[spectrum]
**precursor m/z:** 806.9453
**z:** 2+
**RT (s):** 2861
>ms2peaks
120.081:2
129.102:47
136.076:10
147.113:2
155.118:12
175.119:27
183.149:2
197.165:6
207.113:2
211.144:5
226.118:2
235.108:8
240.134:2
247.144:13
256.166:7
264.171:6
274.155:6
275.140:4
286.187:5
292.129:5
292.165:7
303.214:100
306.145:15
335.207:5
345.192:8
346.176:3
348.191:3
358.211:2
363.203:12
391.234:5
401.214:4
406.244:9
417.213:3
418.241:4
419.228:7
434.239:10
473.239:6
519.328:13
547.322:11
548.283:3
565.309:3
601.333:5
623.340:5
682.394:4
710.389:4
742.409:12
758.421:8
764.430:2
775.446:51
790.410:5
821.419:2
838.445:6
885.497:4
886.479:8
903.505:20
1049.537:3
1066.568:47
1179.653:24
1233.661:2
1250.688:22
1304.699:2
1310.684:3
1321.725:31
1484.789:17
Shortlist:
  KYAALYQPLFDKR (prob. 0.99)
Precursor error: -0.8 ppm
Intensity explained: 84%
Species: Homo sapiens
Residues the ladder does not order: P8-L9
Labelled peaks: y2 (303.214) | y6 (775.446) | y8 (1066.568) | y11 (1321.725) | y1 (175.119) | y9 (1179.653) | y10 (1250.688) | y7 (903.505) | y12 (1484.789) | internal-YAA (306.145) | a5 (519.328) | b3 (363.203) | b5 (547.322) | Imm-Y (136.076) | b4 (434.239) | a4 (406.244) | y7-NH3 (886.479) | b3-H2O (345.192) | y6-NH3 (758.421) | internal-YA (235.108) | b2 (292.165) | internal-AAL (256.166) | internal-YAAL (419.228) | b2-H2O (274.155) | a2 (264.171) | b7 (838.445) | internal-PLFD (473.239) | internal-PL (211.144) | internal-PLFDK (601.333) | internal-YQ (292.129) | y2-NH3 (286.187) | a3 (335.207) | b6 (710.389) | y7-H2O (885.497) | b2-NH3 (275.140) | y3 (418.241) | a6 (682.394) | y3-NH3 (401.214) | y8-NH3 (1049.537) | internal-ALY (348.191) | b3-NH3 (346.176) | y4 (565.309) | b4-NH3 (417.213) | y4-NH3 (548.283) | b11 (1310.684) | y11-NH3 (1304.699) | internal-QP (226.118) | internal-PLF (358.211) | internal-YA-CO (207.113) | internal-PL-CO (183.149) | y10-NH3 (1233.661) | Imm-F (120.081) | b7-NH3 (821.419)

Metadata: This sample is of Homo sapiens origin. Digestion enzyme: trypsin. Dissociation method: HCD.